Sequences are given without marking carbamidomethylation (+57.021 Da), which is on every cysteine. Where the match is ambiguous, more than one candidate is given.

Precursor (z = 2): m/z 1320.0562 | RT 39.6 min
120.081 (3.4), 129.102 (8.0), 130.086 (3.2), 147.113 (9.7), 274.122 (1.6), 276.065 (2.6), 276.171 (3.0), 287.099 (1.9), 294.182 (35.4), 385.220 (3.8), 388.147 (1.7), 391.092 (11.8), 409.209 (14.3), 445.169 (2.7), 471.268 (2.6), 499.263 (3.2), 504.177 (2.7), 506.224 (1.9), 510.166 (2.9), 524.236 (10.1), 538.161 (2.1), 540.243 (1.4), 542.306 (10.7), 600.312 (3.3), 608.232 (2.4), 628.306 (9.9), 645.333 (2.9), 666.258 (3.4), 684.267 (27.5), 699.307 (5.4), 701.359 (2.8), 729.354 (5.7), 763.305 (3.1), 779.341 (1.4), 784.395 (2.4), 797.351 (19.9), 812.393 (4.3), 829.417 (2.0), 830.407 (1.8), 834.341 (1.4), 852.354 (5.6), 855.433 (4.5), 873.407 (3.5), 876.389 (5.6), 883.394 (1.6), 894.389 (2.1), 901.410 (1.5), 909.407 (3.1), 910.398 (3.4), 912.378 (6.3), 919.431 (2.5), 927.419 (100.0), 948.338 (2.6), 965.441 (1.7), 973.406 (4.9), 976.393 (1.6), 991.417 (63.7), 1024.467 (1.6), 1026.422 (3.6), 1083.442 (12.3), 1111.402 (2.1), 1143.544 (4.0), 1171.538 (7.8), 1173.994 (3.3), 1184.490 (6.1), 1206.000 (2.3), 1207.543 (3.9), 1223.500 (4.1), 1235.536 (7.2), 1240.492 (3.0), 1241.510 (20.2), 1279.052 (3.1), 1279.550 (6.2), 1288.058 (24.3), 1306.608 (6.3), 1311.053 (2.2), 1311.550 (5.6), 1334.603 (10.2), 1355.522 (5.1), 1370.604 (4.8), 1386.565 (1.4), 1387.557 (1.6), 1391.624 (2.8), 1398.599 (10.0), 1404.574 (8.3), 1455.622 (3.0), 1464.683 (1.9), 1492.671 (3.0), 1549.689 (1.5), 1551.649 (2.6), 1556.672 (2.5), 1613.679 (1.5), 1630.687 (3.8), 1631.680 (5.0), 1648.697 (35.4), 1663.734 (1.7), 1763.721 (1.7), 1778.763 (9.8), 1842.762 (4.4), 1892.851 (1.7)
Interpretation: IDRNETM[Oxidation]DPFYGTGNDICDDFK
Assignment confidence: 0.99
Molecular formula: C111H163N29O42S2 | Monoisotopic mass: 2638.0952 Da | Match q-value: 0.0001 | Observed mass: 2638.098 Da
Fragment matches: 120.081 is imm F, 129.102 is y1-H2O, 130.086 is y1-NH3, 147.113 is y1, 274.122 is int. IC, 276.065 is int. CD, 276.171 is y2-H2O, 287.099 is int. GND, 294.182 is y2, 385.220 is b3, 388.147 is int. TGND, 391.092 is int. CDD, 409.209 is y3, 471.268 is a4, 499.263 is b4, 504.177 is int. DICD, 506.224 is y4-H2O, 524.236 is y4, 538.161 is int. CDDF, 600.312 is a5, 628.306 is b5, 666.258 is y5-H2O, 684.267 is y5, 701.359 is a6, 729.354 is b6, 779.341 is y6-H2O, 797.351 is y6, 812.393 is b7-CH4SO, 876.389 is b7, 912.378 is y7, 927.419 is b8-CH4SO, 973.406 is b8-H2O, 991.417 is b8, 1024.467 is b9-CH4SO, 1026.422 is y8, 1083.442 is y9, 1171.538 is b10-CH4SO, 1173.994 is y20-CH4SO(2+), 1184.490 is y10, 1206.000 is y20(2+), 1207.543 is a10, 1223.500 is y11-H2O, 1235.536 is b10, 1241.510 is y11, 1288.058 is precursor-CH4SO(2+), 1311.053 is precursor-H2O(2+), 1311.550 is precursor-NH3(2+), 1334.603 is b11-CH4SO, 1370.604 is a11, 1386.565 is y12-H2O, 1387.557 is y12-NH3, 1391.624 is b12-CH4SO, 1398.599 is b11, 1404.574 is y12, 1455.622 is b12, 1492.671 is b13-CH4SO, 1549.689 is b14-CH4SO, 1551.649 is y13, 1556.672 is b13, 1613.679 is b14, 1630.687 is y14-H2O, 1631.680 is y14-NH3, 1648.697 is y14, 1663.734 is b15-CH4SO, 1763.721 is y15, 1778.763 is b16-CH4SO, 1842.762 is b16

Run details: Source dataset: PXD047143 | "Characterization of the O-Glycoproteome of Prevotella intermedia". The sample is from Prevotella intermedia ATCC 25611 = DSM 20706. Sample details: strain: ATCC 25611. Peptides were generated by digestion with trypsin. Instrument: Orbitrap Fusion Lumos.